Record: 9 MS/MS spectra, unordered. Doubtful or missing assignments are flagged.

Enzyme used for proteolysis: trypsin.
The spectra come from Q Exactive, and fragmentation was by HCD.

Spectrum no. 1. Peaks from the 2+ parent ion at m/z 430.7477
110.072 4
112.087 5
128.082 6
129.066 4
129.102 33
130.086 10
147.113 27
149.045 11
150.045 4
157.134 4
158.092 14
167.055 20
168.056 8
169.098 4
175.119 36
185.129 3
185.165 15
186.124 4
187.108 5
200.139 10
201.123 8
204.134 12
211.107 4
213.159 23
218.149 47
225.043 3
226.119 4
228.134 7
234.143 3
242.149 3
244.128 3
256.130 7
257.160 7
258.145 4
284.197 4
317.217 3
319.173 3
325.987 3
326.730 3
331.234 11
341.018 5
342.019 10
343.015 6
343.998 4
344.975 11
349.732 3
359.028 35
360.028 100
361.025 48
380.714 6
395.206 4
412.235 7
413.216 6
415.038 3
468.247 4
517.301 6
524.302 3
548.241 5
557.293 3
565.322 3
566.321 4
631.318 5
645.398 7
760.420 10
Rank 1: VDKEAIGK selected as M+1, 90%
Elemental formula: C37H66N10O13
Intensity explained: 18%
Observed mass: 859.481 Da (M+1 peak)
Marked peaks:
129.102,y1-H2O
130.086,y1-NH3
147.113,y1
186.124,y2-H2O
187.108,a2
204.134,y2
317.217,y3
380.714,y7^2
517.301,y5
645.398,y6
760.420,y7

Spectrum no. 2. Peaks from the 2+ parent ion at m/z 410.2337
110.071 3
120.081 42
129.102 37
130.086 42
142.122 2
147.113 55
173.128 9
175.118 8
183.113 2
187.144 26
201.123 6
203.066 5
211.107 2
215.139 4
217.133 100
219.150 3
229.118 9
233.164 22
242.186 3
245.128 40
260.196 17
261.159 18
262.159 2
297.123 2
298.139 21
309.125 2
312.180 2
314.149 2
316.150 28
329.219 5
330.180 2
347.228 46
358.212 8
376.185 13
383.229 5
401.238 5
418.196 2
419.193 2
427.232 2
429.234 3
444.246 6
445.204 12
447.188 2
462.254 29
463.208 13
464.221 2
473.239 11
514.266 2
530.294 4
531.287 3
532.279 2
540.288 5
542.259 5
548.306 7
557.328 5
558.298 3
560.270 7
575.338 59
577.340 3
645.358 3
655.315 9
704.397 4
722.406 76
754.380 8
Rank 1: PFLDSLK, 99%
Elemental formula: C39H62N8O11
Precursor mass error: -1.2 ppm
Intensity explained: 83%
Observed mass: 818.453 Da
Marked peaks:
120.081,F immonium
129.102,y1-H2O
130.086,y1-NH3
147.113,y1
173.128,SL-CO internal
183.113,SL-H2O internal
201.123,SL internal
203.066,DS internal
217.133,a2
229.118,LD internal
233.164,FL-CO internal
242.186,y2-H2O
245.128,b2
260.196,y2
261.159,FL internal
298.139,LDS-H2O internal
316.150,LDS internal
329.219,y3-H2O
347.228,y3
358.212,b3
376.185,FLD internal
429.234,LDSL internal
444.246,y4-H2O
462.254,y4
473.239,b4
532.279,a5
542.259,b5-H2O
557.328,y5-H2O
560.270,b5
575.338,y5
704.397,y6-H2O
722.406,y6

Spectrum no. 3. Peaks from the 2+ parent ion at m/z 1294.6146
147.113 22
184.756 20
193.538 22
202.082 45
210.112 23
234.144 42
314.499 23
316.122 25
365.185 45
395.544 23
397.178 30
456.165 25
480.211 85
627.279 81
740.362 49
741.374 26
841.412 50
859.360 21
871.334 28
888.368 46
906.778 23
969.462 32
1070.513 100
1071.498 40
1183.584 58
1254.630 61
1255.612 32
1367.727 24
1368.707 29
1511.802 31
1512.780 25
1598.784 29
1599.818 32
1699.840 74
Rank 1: DSN[Deamidated]GVNSNVTSGSLALTQTIFDMSK selected as M+1, 75%; or DSNGVN[Deamidated]SNVTSGSLALTQTIFDMSK selected as M+1, 10%
Observed mass: 2587.215 Da (M+1 peak)
Marked peaks (best match):
147.113,y1
202.082,NS internal
234.144,y2
316.122,NSN internal
365.185,y3
456.165,b5-H2O
480.211,y4
627.279,y5
740.362,y6
841.412,y7
871.334,b9-NH3
888.368,b9
969.462,y8
1070.513,y9
1183.584,y10
1254.630,y11
1367.727,y12
1511.802,y14
1598.784,y15
1699.840,y16

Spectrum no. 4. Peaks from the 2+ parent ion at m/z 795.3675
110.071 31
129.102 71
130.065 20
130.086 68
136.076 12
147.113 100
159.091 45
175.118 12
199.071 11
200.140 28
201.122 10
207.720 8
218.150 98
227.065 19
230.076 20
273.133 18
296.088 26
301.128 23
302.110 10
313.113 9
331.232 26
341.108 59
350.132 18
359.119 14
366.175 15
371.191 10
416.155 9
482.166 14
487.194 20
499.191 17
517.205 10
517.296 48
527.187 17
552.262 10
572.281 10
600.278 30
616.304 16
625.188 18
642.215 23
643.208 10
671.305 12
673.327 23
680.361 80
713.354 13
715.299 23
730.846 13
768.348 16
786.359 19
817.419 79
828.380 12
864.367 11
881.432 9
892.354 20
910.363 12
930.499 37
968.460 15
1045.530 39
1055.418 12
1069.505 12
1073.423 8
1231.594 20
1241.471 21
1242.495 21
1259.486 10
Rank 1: EN[Deamidated]NWDLHYGEIAK, 98%
Elemental formula: C71H100N18O24
Precursor mass error: +2.9 ppm
Intensity explained: 78%
Observed mass: 1588.720 Da
Marked peaks:
110.071,H immonium
129.102,y1-H2O
130.086,y1-NH3
136.076,Y immonium
147.113,y1
159.091,W immonium
200.140,y2-H2O
201.122,y2-NH3
218.150,y2
227.065,b2-H2O
230.076,N[Deamidated]N internal
273.133,NW-CO internal
301.128,NW internal
302.110,WD internal
331.232,y3
341.108,b3-H2O
350.132,YGE internal
359.119,b3
366.175,DLH internal
371.191,GEIA internal
416.155,N[Deamidated]NW internal
487.194,HYGE internal
517.296,y5
527.187,b4-H2O
616.304,y10^2
642.215,b5-H2O
643.208,b5-NH3
673.327,y11^2
680.361,y6
730.846,y12^2
786.359,precursor-H2O^2
817.419,y7
892.354,b7-H2O
910.363,b7
930.499,y8
1045.530,y9
1055.418,b8-H2O
1073.423,b8
1231.594,y10
1241.471,b10-H2O
1259.486,b10

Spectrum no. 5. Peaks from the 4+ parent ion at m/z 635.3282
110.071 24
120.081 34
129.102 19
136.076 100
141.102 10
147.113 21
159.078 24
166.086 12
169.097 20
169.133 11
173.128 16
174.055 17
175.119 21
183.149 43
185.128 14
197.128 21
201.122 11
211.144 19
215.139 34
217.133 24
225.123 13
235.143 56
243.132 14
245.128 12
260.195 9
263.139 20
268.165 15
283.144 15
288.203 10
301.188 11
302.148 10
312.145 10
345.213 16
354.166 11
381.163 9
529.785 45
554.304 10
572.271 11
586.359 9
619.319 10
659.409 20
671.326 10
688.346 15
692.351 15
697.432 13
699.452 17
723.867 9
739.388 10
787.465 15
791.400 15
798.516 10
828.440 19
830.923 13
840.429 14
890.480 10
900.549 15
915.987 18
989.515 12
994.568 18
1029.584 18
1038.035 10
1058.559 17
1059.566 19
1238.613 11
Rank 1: YVNSPFGITLAHNGNLTNAHELR, 80%; or YVNSPFGLTLAHNGNLTNAHELR, 15%
I/L variants: identical fragment masses.
Observed mass: 2537.284 Da
Marked peaks (best match):
110.071,H immonium
120.081,F immonium
136.076,Y immonium
175.119,y1
235.143,a2
245.128,b2-H2O
263.139,b2
288.203,y2
302.148,PFG internal
554.304,y4
688.346,y12^2
692.351,y19^3
723.867,y13^2
739.388,y6
830.923,y15^2
840.429,y7
915.987,y17^2
989.515,y18^2
1038.035,y19^2
1238.613,y11

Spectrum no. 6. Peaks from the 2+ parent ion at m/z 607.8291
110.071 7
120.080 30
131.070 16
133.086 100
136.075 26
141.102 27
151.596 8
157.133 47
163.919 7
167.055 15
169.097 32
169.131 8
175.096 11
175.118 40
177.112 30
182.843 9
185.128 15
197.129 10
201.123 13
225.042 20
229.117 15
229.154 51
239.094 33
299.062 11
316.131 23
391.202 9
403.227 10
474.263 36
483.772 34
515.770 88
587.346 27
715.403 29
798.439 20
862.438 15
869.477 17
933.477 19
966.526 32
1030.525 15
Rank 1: AIPAM[Oxidation]QLALDR, 99%
Elemental formula: C52H91N15O16S
Precursor mass error: -4.3 ppm
Intensity explained: 49%
Observed mass: 1213.644 Da
Marked peaks:
157.133,a2
175.118,y1
185.128,b2
316.131,PAM[Oxidation] internal
403.227,y3
474.263,y4
483.772,y9-CH4SO^2
515.770,y9^2
587.346,y5
715.403,y6
798.439,y7-CH4SO
862.438,y7
869.477,y8-CH4SO
933.477,y8
966.526,y9-CH4SO
1030.525,y9

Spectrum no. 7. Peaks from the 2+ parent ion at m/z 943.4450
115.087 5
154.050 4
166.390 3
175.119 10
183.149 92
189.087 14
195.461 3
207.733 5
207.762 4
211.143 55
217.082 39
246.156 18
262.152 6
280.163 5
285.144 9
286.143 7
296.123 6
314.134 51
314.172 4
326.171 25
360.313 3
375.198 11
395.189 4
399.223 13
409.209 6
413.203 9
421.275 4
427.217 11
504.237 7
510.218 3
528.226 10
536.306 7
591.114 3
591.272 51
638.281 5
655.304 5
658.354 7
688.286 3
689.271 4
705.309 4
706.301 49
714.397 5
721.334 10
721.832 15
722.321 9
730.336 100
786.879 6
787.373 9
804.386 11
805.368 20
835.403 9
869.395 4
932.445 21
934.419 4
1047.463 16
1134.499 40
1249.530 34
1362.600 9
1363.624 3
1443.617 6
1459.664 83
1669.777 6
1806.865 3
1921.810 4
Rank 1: SEPLPLDSNQVN[Deamidated]SEEAR, 95%
Elemental formula: C77H124N22O33
Precursor mass error: +2.8 ppm
Intensity explained: 83%
Observed mass: 1884.875 Da
Marked peaks:
175.119,y1
183.149,PL-CO internal
189.087,a2
211.143,PL internal
217.082,b2
246.156,y2
286.143,a3
296.123,b3-H2O
314.134,b3
326.171,PLD internal
375.198,y3
399.223,a4
409.209,b4-H2O
413.203,PLDS internal
427.217,b4
504.237,y4
536.306,PLPLD internal
591.272,y5
655.304,PLDSNQ internal
688.286,y6-H2O
689.271,y6-NH3
706.301,y6
721.334,y13-H2O^2
721.832,y13-H2O^2 M+1
730.336,y13^2
786.879,y14^2
805.368,y7
835.403,y15^2
1047.463,y9
1134.499,y10
1249.530,y11
1362.600,y12
1459.664,y13

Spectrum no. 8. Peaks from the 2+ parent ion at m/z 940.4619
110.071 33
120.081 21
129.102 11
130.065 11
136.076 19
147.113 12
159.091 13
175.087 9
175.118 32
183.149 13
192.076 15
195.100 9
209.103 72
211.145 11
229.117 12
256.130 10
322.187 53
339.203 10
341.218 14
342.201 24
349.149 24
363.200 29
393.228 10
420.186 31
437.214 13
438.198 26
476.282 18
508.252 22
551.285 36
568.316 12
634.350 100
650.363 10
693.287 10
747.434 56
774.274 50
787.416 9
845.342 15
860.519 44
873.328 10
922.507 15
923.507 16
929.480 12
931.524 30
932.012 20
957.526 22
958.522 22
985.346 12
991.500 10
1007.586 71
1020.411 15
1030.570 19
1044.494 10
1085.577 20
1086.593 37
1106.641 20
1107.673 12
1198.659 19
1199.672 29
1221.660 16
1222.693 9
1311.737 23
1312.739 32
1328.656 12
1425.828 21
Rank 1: AHIADC[Trioxidation]DVFLLGTLSTR, 90%
Elemental formula: C80H130N22O28S
Precursor mass error: -2.8 ppm
Intensity explained: 48%
Observed mass: 1878.909 Da
Marked peaks:
110.071,H immonium
120.081,F immonium
175.118,y1
209.103,b2
322.187,b3
363.200,y3
393.228,b4
437.214,HIAD internal
476.282,y4
508.252,b5
634.350,y6
747.434,y7
774.274,b7
845.342,a8
860.519,y8
873.328,b8
1007.586,y9
1020.411,b9
1106.641,y10
1221.660,y11

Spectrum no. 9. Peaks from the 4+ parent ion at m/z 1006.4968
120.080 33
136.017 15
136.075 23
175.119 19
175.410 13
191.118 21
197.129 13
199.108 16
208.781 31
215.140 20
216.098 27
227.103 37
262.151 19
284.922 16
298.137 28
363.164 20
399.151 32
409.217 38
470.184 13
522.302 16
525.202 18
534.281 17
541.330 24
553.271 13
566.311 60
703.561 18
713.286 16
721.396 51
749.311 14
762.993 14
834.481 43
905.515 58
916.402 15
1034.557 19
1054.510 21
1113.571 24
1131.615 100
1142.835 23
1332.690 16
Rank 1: AFSQFLNLTNVAEQYHSISPN[Deamidated]GEAASNPEALAQLFSR, 50%; or AFSQFLNLTNVAEQYHSISPNGEAASNPEALAQLFSR selected as M+1, 15%; or AFSQFLNLTN[Deamidated]VAEQYHSISPNGEAASNPEALAQLFSR, 10%; or AFSQFLN[Deamidated]LTNVAEQYHSISPNGEAASNPEALAQLFSR, 10%
Either deamidation, or the instrument picked a heavier isotope.
Observed mass: 4021.958 Da
Marked peaks (best match):
120.080,F immonium
136.075,Y immonium
175.119,y1
191.118,a2
197.129,LT-H2O internal
199.108,PE-CO internal
215.140,LT internal
216.098,SQ internal
227.103,PE internal
262.151,y2
298.137,PEA internal
363.164,FSQ internal
399.151,PN[Deamidated]GE internal
409.217,y3
470.184,PN[Deamidated]GEA internal
522.302,y4
566.311,y10^2
721.396,y6
834.481,y7
905.515,y8
1034.557,y9
1131.615,y10
1332.690,y12